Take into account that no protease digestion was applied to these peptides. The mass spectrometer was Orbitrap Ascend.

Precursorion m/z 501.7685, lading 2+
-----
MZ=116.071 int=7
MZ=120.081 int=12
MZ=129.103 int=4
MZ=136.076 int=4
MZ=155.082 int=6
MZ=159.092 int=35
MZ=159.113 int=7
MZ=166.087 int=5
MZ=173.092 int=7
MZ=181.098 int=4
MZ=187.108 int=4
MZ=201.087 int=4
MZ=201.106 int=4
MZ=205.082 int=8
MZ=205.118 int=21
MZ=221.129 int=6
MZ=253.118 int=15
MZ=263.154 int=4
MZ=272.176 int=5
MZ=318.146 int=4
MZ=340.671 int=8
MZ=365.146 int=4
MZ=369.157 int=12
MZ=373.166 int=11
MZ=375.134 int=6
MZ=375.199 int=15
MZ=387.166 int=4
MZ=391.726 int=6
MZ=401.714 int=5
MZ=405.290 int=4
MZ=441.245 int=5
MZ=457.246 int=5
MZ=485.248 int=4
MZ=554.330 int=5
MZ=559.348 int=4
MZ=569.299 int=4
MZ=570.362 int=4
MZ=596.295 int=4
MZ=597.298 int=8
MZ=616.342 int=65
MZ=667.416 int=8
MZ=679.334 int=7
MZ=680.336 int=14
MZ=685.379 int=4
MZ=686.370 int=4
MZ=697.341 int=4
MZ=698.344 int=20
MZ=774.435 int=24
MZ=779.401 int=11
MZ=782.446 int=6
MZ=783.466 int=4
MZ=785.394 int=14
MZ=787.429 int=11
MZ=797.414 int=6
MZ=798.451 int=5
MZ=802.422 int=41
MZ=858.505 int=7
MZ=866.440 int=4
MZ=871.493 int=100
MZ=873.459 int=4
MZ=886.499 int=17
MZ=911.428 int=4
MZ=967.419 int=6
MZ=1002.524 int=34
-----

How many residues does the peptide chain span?
The peptide has 9 residues.

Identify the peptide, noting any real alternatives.
MPSQKLLDA - confident, 98%

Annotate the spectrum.
871.493 y8
774.435 y7
667.416 internal-PSQKLL
205.082 y2
554.330 internal-PSQKL
457.246 b8++
798.451 b7
441.245 internal-PSQK
201.106 a2
685.379 b6
559.348 y5